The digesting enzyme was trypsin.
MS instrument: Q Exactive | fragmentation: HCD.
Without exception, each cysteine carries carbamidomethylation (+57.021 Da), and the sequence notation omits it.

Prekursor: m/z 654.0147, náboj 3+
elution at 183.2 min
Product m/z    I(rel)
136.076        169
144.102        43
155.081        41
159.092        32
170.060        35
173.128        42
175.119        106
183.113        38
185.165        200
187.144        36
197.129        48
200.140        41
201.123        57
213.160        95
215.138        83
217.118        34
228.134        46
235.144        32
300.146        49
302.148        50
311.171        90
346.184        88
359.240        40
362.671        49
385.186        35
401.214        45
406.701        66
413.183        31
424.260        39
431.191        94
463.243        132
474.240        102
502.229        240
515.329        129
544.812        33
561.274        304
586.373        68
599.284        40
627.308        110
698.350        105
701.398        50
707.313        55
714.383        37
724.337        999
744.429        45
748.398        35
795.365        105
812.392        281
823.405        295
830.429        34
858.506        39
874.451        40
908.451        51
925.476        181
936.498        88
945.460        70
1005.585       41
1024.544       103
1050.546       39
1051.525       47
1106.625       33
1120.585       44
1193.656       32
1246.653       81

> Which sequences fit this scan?
LVPGFEAPVNLVYSQGNR (prob. 99%)

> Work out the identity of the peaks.
- y6, 724.337
- y5, 561.274
- y7, 823.405
- int. PGFEA, 502.229
- a2, 185.165
- immonium Y, 136.076
- y1, 175.119
- b10, 1024.544
- y4, 474.240
- b2, 213.160
- int. PGFE, 431.191
- int. PVN, 311.171
- y8, 936.498
- y3, 346.184
- y11, 1246.653
- y6-NH3, 707.313
- int. PGF, 302.148
- y6++, 362.671
- int. VP, 197.129
- int. NL, 228.134
- int. PG, 155.081
- int. NL-CO, 200.140
- int. PGFEAP, 599.284
- b7, 714.383

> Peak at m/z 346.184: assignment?
m/z: 346.184 | Ion: y3 | Description: the last 3 residues (GNR), charge 1+

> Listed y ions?
y1, y3, y4, y5, y6, y7, y8 and y11.

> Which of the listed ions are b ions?
b2, b7 and b10.

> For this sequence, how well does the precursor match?
The m/z should be 654.0144 in theory, so the error is +0.4 ppm.